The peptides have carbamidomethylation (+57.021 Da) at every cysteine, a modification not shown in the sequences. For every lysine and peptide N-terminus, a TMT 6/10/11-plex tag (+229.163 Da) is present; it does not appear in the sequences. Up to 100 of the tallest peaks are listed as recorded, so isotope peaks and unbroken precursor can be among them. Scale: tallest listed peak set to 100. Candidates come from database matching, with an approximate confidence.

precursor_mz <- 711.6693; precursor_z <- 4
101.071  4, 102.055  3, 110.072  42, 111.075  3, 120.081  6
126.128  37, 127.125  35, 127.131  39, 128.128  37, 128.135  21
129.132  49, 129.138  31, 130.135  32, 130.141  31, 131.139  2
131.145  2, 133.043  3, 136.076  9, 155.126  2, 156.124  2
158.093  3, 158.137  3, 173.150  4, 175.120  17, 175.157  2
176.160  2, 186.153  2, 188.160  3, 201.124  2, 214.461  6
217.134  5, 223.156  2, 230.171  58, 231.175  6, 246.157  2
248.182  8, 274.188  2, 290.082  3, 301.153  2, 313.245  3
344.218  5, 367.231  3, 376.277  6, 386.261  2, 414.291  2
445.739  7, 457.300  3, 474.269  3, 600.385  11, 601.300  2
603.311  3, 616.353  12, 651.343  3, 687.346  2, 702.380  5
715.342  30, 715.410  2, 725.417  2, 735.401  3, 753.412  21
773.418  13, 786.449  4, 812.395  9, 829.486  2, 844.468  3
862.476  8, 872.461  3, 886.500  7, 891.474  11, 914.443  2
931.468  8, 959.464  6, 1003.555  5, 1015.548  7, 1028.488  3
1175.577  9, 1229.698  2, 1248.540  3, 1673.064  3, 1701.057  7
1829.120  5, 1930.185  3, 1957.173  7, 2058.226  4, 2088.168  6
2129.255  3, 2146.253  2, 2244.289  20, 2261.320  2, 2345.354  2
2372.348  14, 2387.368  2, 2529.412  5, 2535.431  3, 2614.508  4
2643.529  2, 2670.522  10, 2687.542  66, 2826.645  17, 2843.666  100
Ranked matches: {"NLLEKGKTEQQTADQLLAR": "99%"}
Mods: only the fixed ones
Molecular formula: C115[13C]12H218N31[15N]3O38
Matched intensity: 58%
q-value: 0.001
Protein: Laminin subunit gamma-1 (LAMC1, P11047)
Order not shown by the fragments: L3-E9
Ions assigned:
175.120 → y1 +R
246.157 → y2 +A
600.385 → y5 +QLL
715.410 → y6 +D
786.449 → y7 +A
1015.548 → y9 +QT
2387.368 → y17
344.218 → b1 +N
457.300 → b2 +L
1701.057 → b9
1829.120 → b10 +Q
1957.173 → b11 +Q
2058.226 → b12 +T
2129.255 → b13 +A
2244.289 → b14 +D
2372.348 → b15 +Q
158.093 → y1-NH3
1673.064 → a9
2843.666 → precursor
101.071 → imm. Q
102.055 → imm. E
230.171 → tag ion
126.128 → tag reporter
127.125 → tag reporter
127.131 → tag reporter
128.128 → tag reporter
128.135 → tag reporter
129.132 → tag reporter
129.138 → tag reporter
130.135 → tag reporter
130.141 → tag reporter
131.139 → tag reporter
131.145 → tag reporter
231.175 → tag ion isotope

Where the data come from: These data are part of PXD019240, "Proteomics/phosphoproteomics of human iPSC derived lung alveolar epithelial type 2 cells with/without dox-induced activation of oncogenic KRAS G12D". The sample was obtained from Homo sapiens. Conditions of this sample: strain: iPSC line with NKX2-1 GFP and SFTPC tdTomato reporters; material: iPSC-derived alveolar epithelial type 2 cells; genotype: doxycycline-inducible KRAS G12D in AAVS1; extract: whole proteome; tmt mix: doxycycline vs vehicle. The protein sample was treated with trypsin for digestion. Mass spectrometer: Q Exactive HF-X. Note that fragments of known charge are reported as if singly charged.